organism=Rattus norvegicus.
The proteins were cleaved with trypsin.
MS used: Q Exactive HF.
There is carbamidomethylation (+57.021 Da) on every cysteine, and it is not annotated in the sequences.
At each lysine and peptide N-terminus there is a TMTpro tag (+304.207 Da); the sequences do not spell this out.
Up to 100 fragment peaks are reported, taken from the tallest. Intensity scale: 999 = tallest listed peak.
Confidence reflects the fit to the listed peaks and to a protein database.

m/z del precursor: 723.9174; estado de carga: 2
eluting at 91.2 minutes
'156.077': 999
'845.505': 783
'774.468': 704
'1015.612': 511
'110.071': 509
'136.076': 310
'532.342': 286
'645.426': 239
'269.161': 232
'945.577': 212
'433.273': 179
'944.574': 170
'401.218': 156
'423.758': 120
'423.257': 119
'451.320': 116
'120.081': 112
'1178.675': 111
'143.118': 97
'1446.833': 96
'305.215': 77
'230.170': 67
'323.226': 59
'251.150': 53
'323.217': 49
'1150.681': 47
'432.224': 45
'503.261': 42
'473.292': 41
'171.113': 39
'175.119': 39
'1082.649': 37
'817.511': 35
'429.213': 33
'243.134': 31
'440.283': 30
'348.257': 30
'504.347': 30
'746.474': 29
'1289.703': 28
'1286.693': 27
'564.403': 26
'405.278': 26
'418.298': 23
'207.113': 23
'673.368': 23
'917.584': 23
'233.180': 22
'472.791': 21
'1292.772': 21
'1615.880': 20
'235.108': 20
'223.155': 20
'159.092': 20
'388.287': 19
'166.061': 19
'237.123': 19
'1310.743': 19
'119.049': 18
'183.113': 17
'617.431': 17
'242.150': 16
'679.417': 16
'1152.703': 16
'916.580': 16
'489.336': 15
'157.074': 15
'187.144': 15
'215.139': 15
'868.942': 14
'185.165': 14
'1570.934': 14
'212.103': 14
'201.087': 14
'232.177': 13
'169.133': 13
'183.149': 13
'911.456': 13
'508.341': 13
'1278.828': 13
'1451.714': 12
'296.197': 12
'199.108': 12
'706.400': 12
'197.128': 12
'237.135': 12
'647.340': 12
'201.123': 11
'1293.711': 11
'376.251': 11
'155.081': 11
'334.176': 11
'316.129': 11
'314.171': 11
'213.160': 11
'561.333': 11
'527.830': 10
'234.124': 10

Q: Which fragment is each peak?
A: 156.077 [y1], 269.161 [y2], 432.224 [y3], 503.261 [y4], 673.368 [y6], 433.273 [b1], 532.342 [b2], 645.426 [b3], 774.468 [b4], 845.505 [b5], 944.574 [b6], 1015.612 [b7], 1178.675 [b8], 251.150 [y2-H2O], 405.278 [a1], 504.347 [a2], 617.431 [a3], 746.474 [a4], 817.511 [a5], 916.580 [a6], 1150.681 [a8], 1446.833 [parent], 143.118 [internal AV-CO], 171.113 [internal AV], 185.165 [internal VL-CO], 201.087 [internal EA], 207.113 [internal AY-CO], 213.160 [internal VL], 215.139 [internal LE-CO], 235.108 [internal AY], 242.150 [internal AVA], 243.134 [internal LE], 314.171 [internal LEA], 334.176 [internal VAY], 110.071 [immonium H], 136.076 [immonium Y], 305.215 [cleaved tag]

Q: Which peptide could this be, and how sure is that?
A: QVLEAVAYLH (secure)

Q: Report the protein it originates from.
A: CaM kinase-like vesicle-associated protein (Camkv, Q63092), residues 128 to 137.